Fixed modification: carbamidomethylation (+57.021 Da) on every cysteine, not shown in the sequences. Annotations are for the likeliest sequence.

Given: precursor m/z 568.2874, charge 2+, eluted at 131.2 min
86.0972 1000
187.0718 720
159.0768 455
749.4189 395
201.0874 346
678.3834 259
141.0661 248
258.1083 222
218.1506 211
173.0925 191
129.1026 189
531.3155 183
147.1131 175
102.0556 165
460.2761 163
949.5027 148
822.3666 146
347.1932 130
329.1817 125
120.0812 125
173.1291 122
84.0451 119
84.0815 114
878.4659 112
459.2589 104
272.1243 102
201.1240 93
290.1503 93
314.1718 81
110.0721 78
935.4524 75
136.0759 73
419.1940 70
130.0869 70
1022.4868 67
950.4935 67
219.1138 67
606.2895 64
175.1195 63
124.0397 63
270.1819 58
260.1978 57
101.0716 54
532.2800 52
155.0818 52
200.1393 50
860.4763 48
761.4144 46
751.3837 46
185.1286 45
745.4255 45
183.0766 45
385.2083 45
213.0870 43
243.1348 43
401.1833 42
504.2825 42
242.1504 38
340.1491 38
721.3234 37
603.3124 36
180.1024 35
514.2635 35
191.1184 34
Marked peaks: y1 (147.1131); y2 (218.1506); y3 (347.1932); y4 (460.2761); y5 (531.3155); y6 (678.3834); y7 (749.4189); y8 (878.4659); y9 (949.5027); b2 (187.0718); b3 (258.1083); y1-H2O (129.1026); y1-NH3 (130.0869); y2-H2O (200.1393); y2-NH3 (201.1240); y3-H2O (329.1817); a2 (159.0768); int EA-CO (173.0925); int EA-H2O (183.0766); int AL (185.1286); int AF-CO (191.1184); int EA (201.0874); int AF (219.1138); int LE (243.1348); int AEA (272.1243); int AFA (290.1503); int ALE (314.1718); int ALEA (385.2083); int AEAF (419.1940); immonium E-H2O (84.0451); immonium K-NH3 (84.0815); immonium L/I (86.0972); immonium E (102.0556); immonium F (120.0812)
Candidate: GEAEAFALEAK
Conf.: 99%
Monoisotopic mass: 1134.5557 Da; Mass error: +4.0 ppm; Intensity explained: 76%; Bond coverage: 9 of 10; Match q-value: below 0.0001; Protein's organism: Danio rerio; Neutral mass: 1134.560 Da; Order taken from the database: G1-E2

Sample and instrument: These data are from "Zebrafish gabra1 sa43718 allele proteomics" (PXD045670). The sample was taken from Danio rerio. Experimental condition: material: whole brain homogenate. enzyme=trypsin. The mass spectrometer was Q Exactive.